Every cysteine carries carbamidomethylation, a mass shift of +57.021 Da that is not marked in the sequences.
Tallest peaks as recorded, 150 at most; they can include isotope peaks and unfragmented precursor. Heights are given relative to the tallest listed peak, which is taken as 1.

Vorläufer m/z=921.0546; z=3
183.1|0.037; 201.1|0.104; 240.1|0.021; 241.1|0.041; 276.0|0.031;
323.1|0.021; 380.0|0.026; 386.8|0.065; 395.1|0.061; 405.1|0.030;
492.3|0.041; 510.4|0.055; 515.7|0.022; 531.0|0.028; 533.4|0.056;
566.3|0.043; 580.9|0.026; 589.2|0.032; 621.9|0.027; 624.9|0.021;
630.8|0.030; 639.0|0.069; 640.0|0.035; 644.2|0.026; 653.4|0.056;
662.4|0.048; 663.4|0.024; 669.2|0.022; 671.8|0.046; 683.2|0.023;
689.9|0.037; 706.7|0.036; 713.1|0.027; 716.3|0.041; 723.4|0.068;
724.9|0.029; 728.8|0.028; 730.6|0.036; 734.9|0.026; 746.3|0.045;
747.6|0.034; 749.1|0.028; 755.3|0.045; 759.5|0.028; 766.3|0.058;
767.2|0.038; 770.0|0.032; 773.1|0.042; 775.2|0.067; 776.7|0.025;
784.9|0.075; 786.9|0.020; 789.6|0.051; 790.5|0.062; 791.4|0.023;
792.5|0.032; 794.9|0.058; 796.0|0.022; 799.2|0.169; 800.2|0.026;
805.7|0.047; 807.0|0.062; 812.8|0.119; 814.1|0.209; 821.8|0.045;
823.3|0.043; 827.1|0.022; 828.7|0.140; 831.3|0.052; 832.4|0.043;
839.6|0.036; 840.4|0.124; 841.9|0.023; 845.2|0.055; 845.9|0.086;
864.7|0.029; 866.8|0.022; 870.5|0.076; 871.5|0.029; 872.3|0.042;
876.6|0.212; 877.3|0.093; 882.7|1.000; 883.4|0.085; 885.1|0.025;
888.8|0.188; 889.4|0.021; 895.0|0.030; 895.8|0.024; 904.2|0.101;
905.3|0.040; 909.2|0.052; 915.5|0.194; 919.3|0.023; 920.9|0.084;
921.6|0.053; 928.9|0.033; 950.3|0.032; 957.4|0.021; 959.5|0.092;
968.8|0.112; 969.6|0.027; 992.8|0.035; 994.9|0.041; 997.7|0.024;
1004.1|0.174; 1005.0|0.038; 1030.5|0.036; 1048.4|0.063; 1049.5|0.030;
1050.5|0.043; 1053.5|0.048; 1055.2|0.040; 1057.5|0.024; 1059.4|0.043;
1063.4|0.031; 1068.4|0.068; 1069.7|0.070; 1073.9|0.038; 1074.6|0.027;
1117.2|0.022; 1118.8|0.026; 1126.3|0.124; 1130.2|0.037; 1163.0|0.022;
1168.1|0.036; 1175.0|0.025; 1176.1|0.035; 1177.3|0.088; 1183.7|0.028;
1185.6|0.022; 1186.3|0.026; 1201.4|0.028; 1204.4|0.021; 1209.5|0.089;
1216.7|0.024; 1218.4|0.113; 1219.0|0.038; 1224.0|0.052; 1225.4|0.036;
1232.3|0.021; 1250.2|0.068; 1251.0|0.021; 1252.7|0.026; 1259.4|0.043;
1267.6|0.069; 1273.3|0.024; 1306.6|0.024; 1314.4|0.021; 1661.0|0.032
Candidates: {"EVS[+79.9663]DDEAEEKEDKEEEKEKEEK": "99%"}
Modifications: phosphorylation on S3; Molecular formula: C108H174N27O55P; Monoisotopic mass: 2760.1386 Da; Error: +1.2 ppm; Species: Homo sapiens; Order not shown by the fragments: E1-D4, D5-E6, E9-K13, K17-E18, E20-K22
Fragment assignments:
mz,ion
405.1,y3 +EEK
533.4,y4 +K
790.5,y6 +KE
1177.3,y9 +EEE
904.2,y14(2+)
968.8,y15(2+) +E
1004.1,y16(2+) +A
1126.3,y18(2+) +DE
755.3,b6
959.5,y15-H2O(2+)
1218.4,y20-H3PO4(2+)
812.8,y20-H3PO4(3+)
1130.2,b19-H3PO4(2+)
201.1,a2
888.8,p-H3PO4(3+)
915.5,p-H2O(3+)
791.4,y6 M+1

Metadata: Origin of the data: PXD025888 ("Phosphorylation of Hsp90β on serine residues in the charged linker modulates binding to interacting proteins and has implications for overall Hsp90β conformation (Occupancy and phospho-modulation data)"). Origin (species): Homo sapiens. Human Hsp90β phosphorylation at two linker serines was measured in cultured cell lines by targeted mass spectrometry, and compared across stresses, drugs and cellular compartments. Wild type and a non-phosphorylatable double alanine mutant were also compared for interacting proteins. Measurements were performed with Orbitrap Fusion as the instrument. Fragment tolerance: 0.5 m/z.